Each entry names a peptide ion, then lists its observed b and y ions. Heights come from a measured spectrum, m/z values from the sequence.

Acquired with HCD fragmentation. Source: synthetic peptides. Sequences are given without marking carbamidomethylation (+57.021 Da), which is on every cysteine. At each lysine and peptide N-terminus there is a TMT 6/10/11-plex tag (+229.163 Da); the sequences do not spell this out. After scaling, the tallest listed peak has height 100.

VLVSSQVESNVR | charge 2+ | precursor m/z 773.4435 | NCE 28
175.12;41 [y1]
329.24;100 [b1]
442.32;58 [b2]
475.26;43 [y4]
541.39;60 [b3]
604.30;9 [y5]
628.42;17 [b4]
715.46;12 [b5]
843.51;19 [b6]
942.58;16 [b7]
1005.50;65 [y9]
1071.62;31 [b8]
1104.56;44 [y10]
1217.65;72 [y11]
1272.70;12 [b10]
1371.77;14 [b11]

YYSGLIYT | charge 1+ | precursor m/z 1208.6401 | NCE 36
283.13;1 [y2]
393.23;53 [b1]
556.30;33 [b2]
643.33;34 [b3]
700.35;100 [b4]
813.43;59 [b5]
926.52;12 [b6]
1089.58;2 [b7]

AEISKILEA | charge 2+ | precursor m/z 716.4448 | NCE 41
301.21;32 [b1]
430.25;100 [b2]
494.32;60 [b5^2]
543.33;47 [b3]
550.86;64 [b6^2]
607.40;21 [b7^2]
630.37;38 [b4]
671.92;14 [b8^2]
802.52;19 [y5]
889.56;17 [y6]
1002.64;7 [y7]
1100.71;3 [b6]
1131.68;6 [y8]

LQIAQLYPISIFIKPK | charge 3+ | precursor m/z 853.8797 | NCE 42
343.25;25 [b1]
376.28;19 [y1]
415.80;5 [y3^2]
471.31;58 [b2]
473.33;100 [y2]
545.87;11 [y5^2]
584.40;44 [b3]
602.42;5 [y6^2]
645.93;7 [y7^2]
655.43;49 [b4]
702.47;1 [y8^2]
751.00;10 [y9^2]
783.49;98 [b5]
830.59;19 [y3]
832.53;2 [y10^2]
896.58;59 [b6]
943.67;10 [y4]
1044.16;1 [b14^2]
1059.64;34 [b7]
1090.74;15 [y5]
1203.82;3 [y6]
1269.78;1 [b9]
1290.85;7 [y7]
1356.81;2 [b10]
1403.94;2 [y8]
1500.99;7 [y9]

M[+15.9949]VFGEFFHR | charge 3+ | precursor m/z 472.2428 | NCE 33
156.59;8 [y2^2]
175.12;33 [y1]
230.13;12 [y3^2]
303.66;27 [y4^2]
312.18;44 [y2]
368.18;3 [y5^2]
377.21;53 [b1]
396.69;10 [y6^2]
459.25;71 [y3]
470.23;4 [y7^2]
476.27;100 [b2]
606.31;63 [y4]
623.34;15 [b3]
680.36;22 [b4]
735.36;17 [y5]
792.38;60 [y6]
809.41;21 [b5]
939.45;6 [y7]
956.47;4 [b6]
1103.54;1 [b7]